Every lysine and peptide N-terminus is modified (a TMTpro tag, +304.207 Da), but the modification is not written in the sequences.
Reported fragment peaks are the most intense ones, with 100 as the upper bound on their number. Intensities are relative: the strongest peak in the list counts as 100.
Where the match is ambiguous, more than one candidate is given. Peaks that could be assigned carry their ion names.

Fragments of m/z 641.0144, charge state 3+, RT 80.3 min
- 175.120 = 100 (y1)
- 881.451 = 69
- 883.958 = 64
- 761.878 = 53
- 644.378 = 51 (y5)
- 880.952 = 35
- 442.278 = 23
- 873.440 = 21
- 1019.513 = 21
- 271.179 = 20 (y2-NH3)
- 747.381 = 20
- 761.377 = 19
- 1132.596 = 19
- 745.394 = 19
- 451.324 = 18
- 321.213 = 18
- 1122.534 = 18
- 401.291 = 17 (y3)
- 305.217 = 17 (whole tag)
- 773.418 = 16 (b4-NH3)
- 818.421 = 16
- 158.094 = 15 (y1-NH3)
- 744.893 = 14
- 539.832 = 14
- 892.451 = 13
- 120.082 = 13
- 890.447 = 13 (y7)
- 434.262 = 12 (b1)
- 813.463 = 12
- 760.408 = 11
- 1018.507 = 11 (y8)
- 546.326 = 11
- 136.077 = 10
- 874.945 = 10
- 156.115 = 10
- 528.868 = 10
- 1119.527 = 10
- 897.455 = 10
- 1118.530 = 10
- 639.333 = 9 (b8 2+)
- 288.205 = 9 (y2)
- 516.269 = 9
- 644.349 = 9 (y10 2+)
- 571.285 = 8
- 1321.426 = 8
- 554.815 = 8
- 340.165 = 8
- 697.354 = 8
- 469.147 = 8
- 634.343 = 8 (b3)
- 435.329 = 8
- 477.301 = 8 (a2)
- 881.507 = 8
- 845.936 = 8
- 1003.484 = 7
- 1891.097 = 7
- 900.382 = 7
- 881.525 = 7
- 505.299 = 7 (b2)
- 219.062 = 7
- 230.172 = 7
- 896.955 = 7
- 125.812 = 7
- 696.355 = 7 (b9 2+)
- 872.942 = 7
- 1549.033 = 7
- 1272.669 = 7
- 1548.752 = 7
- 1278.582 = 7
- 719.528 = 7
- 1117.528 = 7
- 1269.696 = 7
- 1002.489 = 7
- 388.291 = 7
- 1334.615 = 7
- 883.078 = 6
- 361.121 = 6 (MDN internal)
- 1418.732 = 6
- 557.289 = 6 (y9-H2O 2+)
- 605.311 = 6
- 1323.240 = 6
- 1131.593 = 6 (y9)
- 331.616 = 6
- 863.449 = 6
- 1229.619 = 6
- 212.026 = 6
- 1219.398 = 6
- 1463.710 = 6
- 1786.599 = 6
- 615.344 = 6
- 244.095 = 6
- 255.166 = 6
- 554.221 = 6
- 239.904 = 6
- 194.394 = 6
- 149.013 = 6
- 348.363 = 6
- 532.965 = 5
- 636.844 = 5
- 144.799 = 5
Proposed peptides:
* EAERLQMDNELLR [0.99]
Theoretical neutral mass: 1920.0060 Da
Intensity explained: 27%
Bond coverage: 11 of 12
Source protein: Upstream stimulatory factor 2 (Usf2, Q64705)
Measured neutral mass: 1920.021 Da

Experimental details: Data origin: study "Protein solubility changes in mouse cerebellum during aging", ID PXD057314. The sample analysed here came from Mus musculus. The sample: run type: fraction series; material: cerebellum; fraction: 42. The protease used was trypsin. Spectra were recorded on Orbitrap Exploris 480 using HCD fragmentation.